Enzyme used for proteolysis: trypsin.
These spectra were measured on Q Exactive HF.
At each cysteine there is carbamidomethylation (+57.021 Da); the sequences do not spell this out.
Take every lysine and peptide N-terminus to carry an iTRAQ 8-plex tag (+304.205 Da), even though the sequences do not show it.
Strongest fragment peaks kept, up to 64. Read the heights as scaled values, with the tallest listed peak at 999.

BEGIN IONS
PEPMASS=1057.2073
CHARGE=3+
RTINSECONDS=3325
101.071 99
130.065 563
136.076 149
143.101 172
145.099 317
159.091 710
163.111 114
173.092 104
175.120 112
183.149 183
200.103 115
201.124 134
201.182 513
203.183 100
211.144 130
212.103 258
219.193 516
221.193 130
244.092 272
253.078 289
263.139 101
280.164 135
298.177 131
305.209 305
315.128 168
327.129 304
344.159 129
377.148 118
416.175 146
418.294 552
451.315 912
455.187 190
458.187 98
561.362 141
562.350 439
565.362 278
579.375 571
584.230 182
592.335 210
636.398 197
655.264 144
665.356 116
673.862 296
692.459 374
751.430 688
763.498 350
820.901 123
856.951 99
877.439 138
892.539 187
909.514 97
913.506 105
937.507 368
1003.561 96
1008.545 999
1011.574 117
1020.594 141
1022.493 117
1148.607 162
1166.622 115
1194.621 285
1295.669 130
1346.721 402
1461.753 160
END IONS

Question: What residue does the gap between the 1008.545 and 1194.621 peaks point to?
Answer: The residue mass of tryptophan (W) is 186.079, which matches the gap of 186.076.

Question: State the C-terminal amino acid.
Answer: That is lysine (K).

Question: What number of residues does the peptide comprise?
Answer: It contains 22 residues.

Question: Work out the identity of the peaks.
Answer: {"y1": 451.315, "y2": 579.375, "y3": 692.459, "y4": 763.498, "y5": 892.539, "y6": 1020.594, "y9": 1346.721, "y9(2+)": 673.862, "y10": 1461.753, "b1": 418.294, "b2": 565.362, "b3": 636.398, "b4": 751.430, "b5": 937.507, "b6": 1008.545, "b7": 1194.621, "b8": 1295.669, "y2-H2O": 561.362, "y2-NH3": 562.350, "y6-NH3": 1003.561, "y9-NH3(2+)": 665.356, "a5": 909.514, "a7": 1166.622, "int. TA": 173.092, "int. AQ": 200.103, "int. PN": 212.103, "int. QD": 244.092, "int. AQD": 315.128, "int. DPN": 327.129, "int. TAQD": 416.175, "int. PNDQ": 455.187, "int. QDVD": 458.187, "int. PNDQE": 584.230, "int. PNDQEA": 655.264, "imm. Q": 101.071, "imm. W": 159.091, "cleaved tag": 305.209}

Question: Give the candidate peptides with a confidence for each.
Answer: LFADWAWTAQDVDPNDQEAIQK (high)

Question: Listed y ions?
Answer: y1, y2, y3, y4, y5, y6, y9 and y10.

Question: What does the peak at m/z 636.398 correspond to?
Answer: mz=636.398; ion=b3; description=the first 3 residues (LFA), charge 1+